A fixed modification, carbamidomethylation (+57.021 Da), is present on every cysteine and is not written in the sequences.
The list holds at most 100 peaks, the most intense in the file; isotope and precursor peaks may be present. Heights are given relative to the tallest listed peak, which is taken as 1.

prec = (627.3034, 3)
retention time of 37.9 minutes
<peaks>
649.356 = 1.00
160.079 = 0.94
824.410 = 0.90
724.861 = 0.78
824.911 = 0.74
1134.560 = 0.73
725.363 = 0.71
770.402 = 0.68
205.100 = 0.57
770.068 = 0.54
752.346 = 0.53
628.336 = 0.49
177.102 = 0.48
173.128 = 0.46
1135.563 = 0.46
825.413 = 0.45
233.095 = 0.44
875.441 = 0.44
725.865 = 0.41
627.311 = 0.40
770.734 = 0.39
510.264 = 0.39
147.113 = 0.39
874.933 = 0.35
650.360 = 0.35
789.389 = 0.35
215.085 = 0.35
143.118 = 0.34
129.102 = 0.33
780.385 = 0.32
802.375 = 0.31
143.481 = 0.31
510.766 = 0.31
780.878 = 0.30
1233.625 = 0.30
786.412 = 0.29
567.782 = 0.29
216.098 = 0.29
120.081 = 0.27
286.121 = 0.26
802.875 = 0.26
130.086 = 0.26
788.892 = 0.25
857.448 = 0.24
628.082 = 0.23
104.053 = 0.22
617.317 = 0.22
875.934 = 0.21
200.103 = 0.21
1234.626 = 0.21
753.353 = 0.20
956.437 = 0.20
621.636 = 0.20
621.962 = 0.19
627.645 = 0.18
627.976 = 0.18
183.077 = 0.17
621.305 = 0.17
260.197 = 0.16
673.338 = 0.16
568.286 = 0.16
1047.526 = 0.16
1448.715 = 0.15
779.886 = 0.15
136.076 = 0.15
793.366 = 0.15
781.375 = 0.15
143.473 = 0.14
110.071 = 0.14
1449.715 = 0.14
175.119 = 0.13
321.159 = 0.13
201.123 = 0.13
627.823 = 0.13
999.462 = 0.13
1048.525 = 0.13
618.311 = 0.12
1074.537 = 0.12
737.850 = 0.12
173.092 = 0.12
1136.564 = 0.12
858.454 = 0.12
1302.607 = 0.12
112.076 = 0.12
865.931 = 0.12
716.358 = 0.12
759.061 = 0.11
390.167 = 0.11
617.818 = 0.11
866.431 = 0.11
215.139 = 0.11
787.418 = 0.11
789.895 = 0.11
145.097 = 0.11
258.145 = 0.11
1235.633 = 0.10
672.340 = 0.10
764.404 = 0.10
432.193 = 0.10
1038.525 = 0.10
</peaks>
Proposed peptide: MTAQSQVSW(+3.99)AHPEYIK
Match confidence: 90%
Theoretical neutral mass: 1878.8934 Da
Precursor mass error: -2.7 ppm
Matched intensity: 57%
Backbone bonds with an ion: 12 of 15
Protein match: Zinc finger protein sdc-3 (sdc-3, P34706)
Precursor neutral mass: 1878.888 Da
Order taken from the database: S5-Q6, P12-Y14
What each peak is: 104.053: immonium M, 110.071: immonium H, 129.102: y1-H2O, 130.086: y1-NH3, 136.076: immonium Y, 145.097: internal-TA-CO, 147.113: y1, 173.092: internal-TA, 200.103: internal-AQ, 205.100: a2, 215.085: b2-H2O, 216.098: internal-QS, 233.095: b2, 260.197: y2, 286.121: b3-H2O, 390.167: internal-PEY, 432.193: b4, 567.782: y9²⁺, 568.286: y9²⁺ iso1, 617.317: y10²⁺, 617.818: y10²⁺ iso1, 621.305: p-H2O³⁺, 621.636: p-H2O³⁺ iso1, 649.356: y5, 650.360: y5 iso1, 672.340: y11-H2O²⁺, 724.861: y12²⁺, 725.363: y12²⁺ iso1, 725.865: y12²⁺ iso2, 779.886: y13-H2O²⁺, 786.412: y6, 787.418: y6 iso1, 788.892: y13²⁺, 789.389: y13²⁺ iso1, 789.895: y13²⁺ iso2, 824.410: y14²⁺, 824.911: y14²⁺ iso1, 825.413: y14²⁺ iso2, 857.448: y7, 858.454: y7 iso1, 865.931: y15-H2O²⁺, 866.431: y15-H2O²⁺ iso1, 874.933: y15²⁺, 875.441: y15²⁺ iso1, 1047.526: y8, 1048.525: y8 iso1, 1134.560: y9, 1135.563: y9 iso1, 1136.564: y9 iso2, 1233.625: y10, 1234.626: y10 iso1, 1235.633: y10 iso2, 1448.715: y12, 1449.715: y12 iso1

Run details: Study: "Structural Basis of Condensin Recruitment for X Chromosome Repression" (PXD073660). The sample was prepared from Caenorhabditis elegans. The study asks how the C. elegans dosage compensation condensin IDC is recruited to the X chromosomes and identifies SDC-3 as an adaptor binding the DPY-27 elbow. Purified recombinant condensin IDC subcomplexes and SDC-3 fragments were cross-linked with BS3 and analysed by cross-linking mass spectrometry to support cryo-EM structural modelling. Recombinant proteins cross-linked with 0.5 mM BS3, cross-linked bands excised from SDS-PAGE, in-gel trypsin digest; Vanquish Neo with 50 cm µPAC Neo column, 60 min gradient; Orbitrap Ascend DDA, stepped HCD. Conditions of this sample: treatment: BS3 cross-linking; dose: 0.5 mM BS3; extract: in-gel trypsin digest of cross-linked bands. Cleaved with trypsin. Spectra from Orbitrap Ascend.